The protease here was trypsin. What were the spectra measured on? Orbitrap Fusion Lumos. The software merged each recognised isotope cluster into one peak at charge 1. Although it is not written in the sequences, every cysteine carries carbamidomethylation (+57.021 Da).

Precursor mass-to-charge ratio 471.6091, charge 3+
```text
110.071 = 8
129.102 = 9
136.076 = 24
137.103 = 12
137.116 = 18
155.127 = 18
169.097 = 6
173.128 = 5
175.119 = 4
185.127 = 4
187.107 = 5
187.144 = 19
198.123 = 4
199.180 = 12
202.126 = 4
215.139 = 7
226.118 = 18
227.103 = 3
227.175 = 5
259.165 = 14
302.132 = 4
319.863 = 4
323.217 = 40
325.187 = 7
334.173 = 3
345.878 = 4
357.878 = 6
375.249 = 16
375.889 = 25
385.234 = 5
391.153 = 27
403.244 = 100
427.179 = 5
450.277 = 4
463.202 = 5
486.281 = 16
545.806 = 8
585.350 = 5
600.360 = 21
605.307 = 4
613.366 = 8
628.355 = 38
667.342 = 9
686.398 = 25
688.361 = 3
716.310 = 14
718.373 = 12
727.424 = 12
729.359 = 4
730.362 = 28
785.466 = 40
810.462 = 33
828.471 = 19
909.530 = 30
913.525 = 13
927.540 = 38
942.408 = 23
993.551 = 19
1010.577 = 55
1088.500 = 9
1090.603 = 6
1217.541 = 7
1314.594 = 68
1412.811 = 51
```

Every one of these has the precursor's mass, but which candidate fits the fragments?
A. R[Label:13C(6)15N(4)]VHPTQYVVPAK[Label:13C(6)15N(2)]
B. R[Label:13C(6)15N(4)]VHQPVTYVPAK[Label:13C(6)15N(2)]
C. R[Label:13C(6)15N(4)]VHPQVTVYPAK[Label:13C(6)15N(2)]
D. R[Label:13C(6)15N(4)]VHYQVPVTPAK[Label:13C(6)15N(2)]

C

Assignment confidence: 0.99
Matched peaks:
| m/z | ion |
|---|---|
| 110.071 | imm. H |
| 136.076 | imm. Y |
| 137.116 | y1-H2O |
| 155.127 | y1 |
| 169.097 | int(PA) |
| 198.123 | int(PQ-CO) |
| 202.126 | b3++ |
| 226.118 | int(PQ) |
| 323.217 | y3 |
| 325.187 | int(PQV) |
| 375.249 | a3 |
| 385.234 | b3-H2O |
| 403.244 | b3 |
| 486.281 | y4 |
| 545.806 | b9++ |
| 585.350 | y5 |
| 600.360 | a5 |
| 628.355 | b5 |
| 686.398 | y6 |
| 727.424 | b6 |
| 785.466 | y7 |
| 810.462 | b7-H2O |
| 828.471 | b7 |
| 909.530 | b8-H2O |
| 913.525 | y8 |
| 927.540 | b8 |
| 993.551 | y9-NH3 |
| 1010.577 | y9 |
| 1090.603 | b9 |
| 1412.811 | parent |